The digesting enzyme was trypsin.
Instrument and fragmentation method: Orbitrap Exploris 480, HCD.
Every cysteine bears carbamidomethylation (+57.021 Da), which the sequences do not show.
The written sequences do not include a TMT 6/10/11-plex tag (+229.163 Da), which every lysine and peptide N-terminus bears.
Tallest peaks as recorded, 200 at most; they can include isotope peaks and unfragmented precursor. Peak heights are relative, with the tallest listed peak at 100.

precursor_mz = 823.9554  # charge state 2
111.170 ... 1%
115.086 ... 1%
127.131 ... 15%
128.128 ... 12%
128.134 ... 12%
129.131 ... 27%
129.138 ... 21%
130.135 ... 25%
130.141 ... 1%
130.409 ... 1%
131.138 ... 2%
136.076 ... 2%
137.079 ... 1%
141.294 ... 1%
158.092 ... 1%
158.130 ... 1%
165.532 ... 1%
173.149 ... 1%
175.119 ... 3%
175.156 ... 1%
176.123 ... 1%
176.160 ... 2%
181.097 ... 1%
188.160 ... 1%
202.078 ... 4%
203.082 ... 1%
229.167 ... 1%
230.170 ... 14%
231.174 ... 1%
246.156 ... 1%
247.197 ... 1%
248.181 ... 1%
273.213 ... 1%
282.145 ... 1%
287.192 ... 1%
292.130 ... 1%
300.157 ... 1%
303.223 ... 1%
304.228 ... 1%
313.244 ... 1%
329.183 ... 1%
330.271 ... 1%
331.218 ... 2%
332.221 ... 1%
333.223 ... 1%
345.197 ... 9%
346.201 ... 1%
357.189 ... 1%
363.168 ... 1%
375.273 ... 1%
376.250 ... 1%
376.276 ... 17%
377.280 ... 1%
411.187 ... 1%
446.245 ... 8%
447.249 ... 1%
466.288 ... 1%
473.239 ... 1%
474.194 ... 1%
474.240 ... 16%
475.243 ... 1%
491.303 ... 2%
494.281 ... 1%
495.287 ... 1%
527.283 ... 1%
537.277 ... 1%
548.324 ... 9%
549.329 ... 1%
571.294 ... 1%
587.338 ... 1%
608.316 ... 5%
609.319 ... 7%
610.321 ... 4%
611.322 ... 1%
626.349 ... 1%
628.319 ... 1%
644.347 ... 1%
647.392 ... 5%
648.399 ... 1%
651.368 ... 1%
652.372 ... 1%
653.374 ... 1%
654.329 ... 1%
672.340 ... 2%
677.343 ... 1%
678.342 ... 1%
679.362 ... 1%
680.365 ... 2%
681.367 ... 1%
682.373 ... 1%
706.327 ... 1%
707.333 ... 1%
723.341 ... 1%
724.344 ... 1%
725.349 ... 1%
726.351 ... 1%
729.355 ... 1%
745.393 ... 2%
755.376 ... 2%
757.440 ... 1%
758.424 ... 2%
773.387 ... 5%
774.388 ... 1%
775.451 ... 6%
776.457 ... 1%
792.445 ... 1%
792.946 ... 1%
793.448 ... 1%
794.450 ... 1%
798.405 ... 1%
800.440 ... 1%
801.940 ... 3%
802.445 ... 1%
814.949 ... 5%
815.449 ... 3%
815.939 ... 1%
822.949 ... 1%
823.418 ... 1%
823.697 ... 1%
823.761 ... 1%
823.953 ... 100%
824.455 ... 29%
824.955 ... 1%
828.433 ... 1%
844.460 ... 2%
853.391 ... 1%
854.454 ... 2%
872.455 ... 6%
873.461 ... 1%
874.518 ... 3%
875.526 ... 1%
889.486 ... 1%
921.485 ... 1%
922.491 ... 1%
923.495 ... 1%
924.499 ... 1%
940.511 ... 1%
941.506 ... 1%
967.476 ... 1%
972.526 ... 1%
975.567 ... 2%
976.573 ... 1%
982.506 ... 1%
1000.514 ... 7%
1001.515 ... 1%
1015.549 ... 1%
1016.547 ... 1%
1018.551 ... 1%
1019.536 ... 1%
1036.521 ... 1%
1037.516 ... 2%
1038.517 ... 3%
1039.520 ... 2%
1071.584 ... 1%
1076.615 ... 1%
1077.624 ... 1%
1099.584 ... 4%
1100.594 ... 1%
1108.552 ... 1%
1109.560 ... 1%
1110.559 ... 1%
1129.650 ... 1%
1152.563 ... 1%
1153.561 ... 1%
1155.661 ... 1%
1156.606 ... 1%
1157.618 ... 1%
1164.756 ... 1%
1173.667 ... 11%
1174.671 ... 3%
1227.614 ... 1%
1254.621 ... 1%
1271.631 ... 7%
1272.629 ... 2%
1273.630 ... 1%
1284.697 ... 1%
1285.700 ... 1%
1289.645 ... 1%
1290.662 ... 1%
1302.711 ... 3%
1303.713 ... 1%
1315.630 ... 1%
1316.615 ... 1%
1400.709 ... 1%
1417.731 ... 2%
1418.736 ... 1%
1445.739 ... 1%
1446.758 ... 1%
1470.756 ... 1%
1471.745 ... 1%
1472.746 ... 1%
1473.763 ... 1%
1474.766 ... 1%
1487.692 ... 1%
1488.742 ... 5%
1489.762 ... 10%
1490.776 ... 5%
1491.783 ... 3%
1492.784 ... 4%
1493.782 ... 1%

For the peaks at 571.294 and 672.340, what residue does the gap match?
The interval measures 101.046 and matches threonine (T), residue mass 101.048.

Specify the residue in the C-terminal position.
That is lysine (K).

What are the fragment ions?
| m/z | ion |
|---|---|
| 376.276 | y1 +K |
| 491.303 | y2 +D |
| 548.324 | y3 +G |
| 647.392 | y4 +V |
| 775.451 | y5 +Q |
| 874.518 | y6 +V |
| 975.567 | y7 +T |
| 1076.615 | y8 +T |
| 1173.667 | y9 +P |
| 587.338 | y9^2 |
| 1302.711 | y10 +E |
| 345.197 | b1 +D |
| 474.240 | b2 +E |
| 571.294 | b3 +P |
| 672.340 | b4 +T |
| 773.387 | b5 +T |
| 872.455 | b6 +V |
| 1000.514 | b7 +Q |
| 1099.584 | b8 +V |
| 1156.606 | b9 +G |
| 1271.631 | b10 +D |
| 757.440 | y5-H2O |
| 758.424 | y5-NH3 |
| 1155.661 | y9-H2O |
| 1284.697 | y10-H2O |
| 654.329 | b4-H2O |
| 755.376 | b5-H2O |
| 982.506 | b7-H2O |
| 446.245 | a2 |
| 644.347 | a4 |
| 745.393 | a5 |
| 844.460 | a6 |
| 972.526 | a7 |
| 1071.584 | a8 |
| 814.949 | precursor-H2O^2 |
| 823.953 | precursor^2 |
| 282.145 | int PTT-H2O |
| 300.157 | int PTT |
| 329.183 | int TVQ |
| 527.283 | int PTTVQ |
| 626.349 | int PTTVQV |
| 230.170 | tag ion |
| 127.131 | reporter ion |
| 128.128 | reporter ion |
| 128.134 | reporter ion |
| 129.131 | reporter ion |
| 129.138 | reporter ion |
| 130.135 | reporter ion |
| 130.141 | reporter ion |
| 131.138 | reporter ion |
| 231.174 | tag ion 13C |
| 346.201 | b1 13C |
| 377.280 | y1 13C |
| 447.249 | a2 13C |
| 475.243 | b2 13C |
| 549.329 | y3 13C |
| 648.399 | y4 13C |
| 774.388 | b5 13C |
| 776.457 | y5 13C |
| 815.449 | precursor-H2O^2 13C |
| 824.455 | precursor^2 13C |
| 824.955 | precursor^2 13C2 |
| 873.461 | b6 13C |
| 875.526 | y6 13C |
| 976.573 | y7 13C |
| 1001.515 | b7 13C |
| 1077.624 | y8 13C |
| 1100.594 | b8 13C |
| 1157.618 | b9 13C |
| 1174.671 | y9 13C |
| 1272.629 | b10 13C |
| 1273.630 | b10 13C2 |
| 1285.700 | y10-H2O 13C |
| 1303.713 | y10 13C |

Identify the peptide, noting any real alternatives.
1) DEPTTVQVGDK, probability 99%

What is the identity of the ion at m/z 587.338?
Ion: y9^2. m/z: 587.338. Corresponds to the last 9 residues (PTTVQVGDK), charge 2+.

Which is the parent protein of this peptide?
Co-chaperonin GroES (groES, A0A1Z3W4N7, Chryseobacterium indologenes), residues 51 to 61 (other genes whose proteins hold it: 1).